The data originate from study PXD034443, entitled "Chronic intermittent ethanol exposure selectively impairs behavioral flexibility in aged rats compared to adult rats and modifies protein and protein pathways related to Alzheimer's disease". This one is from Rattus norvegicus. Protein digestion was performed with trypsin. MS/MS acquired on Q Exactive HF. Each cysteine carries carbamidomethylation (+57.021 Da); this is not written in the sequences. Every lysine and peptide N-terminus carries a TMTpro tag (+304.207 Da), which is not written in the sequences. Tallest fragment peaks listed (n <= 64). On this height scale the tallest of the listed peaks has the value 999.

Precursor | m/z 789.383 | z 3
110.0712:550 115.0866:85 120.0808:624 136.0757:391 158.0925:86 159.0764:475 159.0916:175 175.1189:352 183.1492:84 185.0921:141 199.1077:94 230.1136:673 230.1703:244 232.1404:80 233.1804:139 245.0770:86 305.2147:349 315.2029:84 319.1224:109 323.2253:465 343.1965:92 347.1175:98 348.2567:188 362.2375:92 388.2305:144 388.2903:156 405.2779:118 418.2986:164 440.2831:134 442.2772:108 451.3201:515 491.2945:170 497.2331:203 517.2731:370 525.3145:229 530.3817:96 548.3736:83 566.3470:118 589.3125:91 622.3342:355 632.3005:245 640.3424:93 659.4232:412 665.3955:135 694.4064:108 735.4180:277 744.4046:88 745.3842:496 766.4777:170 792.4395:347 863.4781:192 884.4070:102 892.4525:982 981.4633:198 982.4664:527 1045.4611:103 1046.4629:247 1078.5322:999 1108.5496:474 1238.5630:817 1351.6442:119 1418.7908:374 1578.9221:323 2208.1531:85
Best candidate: WMLGAEDLTPEDDM(ox)PIGR, probability 90%
Modifications: oxidation on M14; Chemical formula: C96[13C]7H161N23[15N]2O34S2; Calculated monoisotopic mass: 2365.1255 Da; Matched intensity: 20%; Organism: Rattus norvegicus; Measured neutral mass: 2365.127 Da; Order not shown by the fragments: E6-T9, P10-D13, P15-I16
Peak assignments: {"175.1189": "y1", "232.1404": "y2", "442.2772": "y4", "589.3125": "y5", "1045.4611": "y9", "491.2945": "b1", "622.3342": "b2", "735.4180": "b3", "792.4395": "b4", "863.4781": "b5", "158.0925": "y1-NH3", "525.3145": "y5-CH4SO", "640.3424": "y6-CH4SO", "884.4070": "y8-CH4SO", "981.4633": "y9-CH4SO", "159.0916": "imm W", "305.2147": "tag ion"}